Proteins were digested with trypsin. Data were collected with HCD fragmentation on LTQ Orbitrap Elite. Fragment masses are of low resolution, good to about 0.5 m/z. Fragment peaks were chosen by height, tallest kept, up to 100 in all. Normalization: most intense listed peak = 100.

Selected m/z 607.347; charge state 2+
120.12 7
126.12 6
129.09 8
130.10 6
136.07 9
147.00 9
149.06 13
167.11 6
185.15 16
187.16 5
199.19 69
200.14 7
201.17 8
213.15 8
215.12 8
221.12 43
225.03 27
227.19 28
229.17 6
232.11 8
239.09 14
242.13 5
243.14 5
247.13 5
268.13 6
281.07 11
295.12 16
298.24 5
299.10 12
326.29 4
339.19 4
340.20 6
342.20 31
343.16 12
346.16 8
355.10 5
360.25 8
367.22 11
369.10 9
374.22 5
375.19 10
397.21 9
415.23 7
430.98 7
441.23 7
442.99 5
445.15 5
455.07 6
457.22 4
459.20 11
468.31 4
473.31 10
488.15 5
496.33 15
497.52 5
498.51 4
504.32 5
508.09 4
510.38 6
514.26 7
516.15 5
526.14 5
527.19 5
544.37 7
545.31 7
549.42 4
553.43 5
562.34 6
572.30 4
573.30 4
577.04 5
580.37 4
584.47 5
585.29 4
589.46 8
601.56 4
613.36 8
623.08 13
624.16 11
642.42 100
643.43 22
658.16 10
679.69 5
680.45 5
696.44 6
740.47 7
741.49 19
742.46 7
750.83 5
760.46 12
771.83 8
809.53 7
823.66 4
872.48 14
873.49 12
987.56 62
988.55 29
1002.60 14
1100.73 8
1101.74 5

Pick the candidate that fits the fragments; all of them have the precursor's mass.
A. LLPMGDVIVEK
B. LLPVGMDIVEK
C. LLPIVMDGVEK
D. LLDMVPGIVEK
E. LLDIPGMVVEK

Select D (LLDMVPGIVEK). How many b and y ions match? 7 for A, 7 for B, 6 for C, 13 for D and 9 for E.

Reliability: 99%
Assignments: y1 at 147.00; y3 at 375.19; y6 at 642.42; y7 at 741.49; y8 at 872.48; y9 at 987.56; b2 at 227.19; b3 at 342.20; b4 at 473.31; b5 at 572.30; y1-H2O at 129.09; a2 at 199.19; a5 at 544.37; y6 M+1 at 643.43; y7 M+1 at 742.46; y9 M+1 at 988.55